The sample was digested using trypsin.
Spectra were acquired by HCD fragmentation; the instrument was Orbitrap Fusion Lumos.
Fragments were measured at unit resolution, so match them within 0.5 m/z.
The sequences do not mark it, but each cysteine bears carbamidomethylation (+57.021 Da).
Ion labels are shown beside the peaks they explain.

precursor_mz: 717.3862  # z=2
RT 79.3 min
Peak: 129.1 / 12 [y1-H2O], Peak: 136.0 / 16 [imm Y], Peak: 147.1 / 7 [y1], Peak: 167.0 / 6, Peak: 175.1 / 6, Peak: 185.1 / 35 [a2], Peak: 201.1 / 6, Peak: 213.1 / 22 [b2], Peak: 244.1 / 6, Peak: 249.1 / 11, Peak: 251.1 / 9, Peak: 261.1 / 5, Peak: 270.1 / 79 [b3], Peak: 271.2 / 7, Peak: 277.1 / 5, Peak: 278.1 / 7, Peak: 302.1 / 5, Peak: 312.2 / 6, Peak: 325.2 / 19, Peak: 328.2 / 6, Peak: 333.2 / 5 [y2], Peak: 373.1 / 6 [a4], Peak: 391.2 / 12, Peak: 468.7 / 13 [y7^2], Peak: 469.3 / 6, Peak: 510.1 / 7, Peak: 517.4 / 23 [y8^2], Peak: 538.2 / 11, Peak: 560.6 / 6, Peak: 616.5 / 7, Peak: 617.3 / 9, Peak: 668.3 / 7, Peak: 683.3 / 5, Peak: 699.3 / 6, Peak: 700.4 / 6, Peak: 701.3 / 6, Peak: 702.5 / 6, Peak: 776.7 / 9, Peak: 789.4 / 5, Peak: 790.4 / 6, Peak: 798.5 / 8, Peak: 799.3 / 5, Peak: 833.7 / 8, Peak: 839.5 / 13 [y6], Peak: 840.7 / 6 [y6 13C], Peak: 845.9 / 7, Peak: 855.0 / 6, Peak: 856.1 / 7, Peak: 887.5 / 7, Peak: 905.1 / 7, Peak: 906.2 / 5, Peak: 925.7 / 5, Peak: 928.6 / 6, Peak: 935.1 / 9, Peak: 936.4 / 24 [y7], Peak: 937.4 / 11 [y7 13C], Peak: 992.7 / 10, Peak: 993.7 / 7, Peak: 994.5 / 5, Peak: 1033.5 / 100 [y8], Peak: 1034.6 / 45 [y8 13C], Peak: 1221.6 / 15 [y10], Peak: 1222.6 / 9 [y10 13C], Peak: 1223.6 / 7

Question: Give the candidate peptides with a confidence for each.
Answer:
1) VIGMPPPVFYWK (99%)

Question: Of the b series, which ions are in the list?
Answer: b2 and b3.

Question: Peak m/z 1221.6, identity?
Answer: The peak at m/z 1221.6 belongs to y10, i.e. the last 10 residues (GMPPPVFYWK), charge 1+.

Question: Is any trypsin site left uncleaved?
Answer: None.

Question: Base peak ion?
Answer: Identity of m/z 1033.5: y8 - the last 8 residues (PPPVFYWK), charge 1+.